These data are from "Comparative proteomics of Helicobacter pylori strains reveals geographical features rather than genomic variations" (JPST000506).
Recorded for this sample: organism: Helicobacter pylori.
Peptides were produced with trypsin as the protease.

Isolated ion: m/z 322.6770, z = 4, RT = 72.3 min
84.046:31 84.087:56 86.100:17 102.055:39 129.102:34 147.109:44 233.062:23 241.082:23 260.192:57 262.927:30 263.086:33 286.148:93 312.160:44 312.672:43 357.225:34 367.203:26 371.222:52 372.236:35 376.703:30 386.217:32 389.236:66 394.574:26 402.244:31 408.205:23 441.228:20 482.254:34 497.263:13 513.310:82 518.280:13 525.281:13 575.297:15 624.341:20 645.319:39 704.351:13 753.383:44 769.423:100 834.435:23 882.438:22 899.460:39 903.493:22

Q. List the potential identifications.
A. REVKQEEEIK, probability 99%

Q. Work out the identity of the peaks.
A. {"147.11": "y(1) +K", "260.19": "y(2) +I", "389.24": "y(3) +E", "518.28": "y(4) +E", "286.15": "b(2) +RE", "513.31": "b(4) +VK", "899.46": "b(7) +QEE", "129.10": "y(1)-H2O", "371.22": "y(3)-H2O", "367.20": "b(3)-H2O", "624.34": "b(5)-NH3", "312.67": "b(5)-NH3++", "753.38": "b(6)-NH3", "376.70": "b(6)-H2O++", "882.44": "b(7)-NH3", "441.23": "b(7)-H2O++", "357.23": "a(3)", "102.06": "imm E"}

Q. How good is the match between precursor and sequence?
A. Error in ppm: -3.2 (calculated m/z 322.6780).

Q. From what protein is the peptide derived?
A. Flagellar biosynthesis protein FlhF (flhF, O25679, Helicobacter pylori), residues 149 to 158.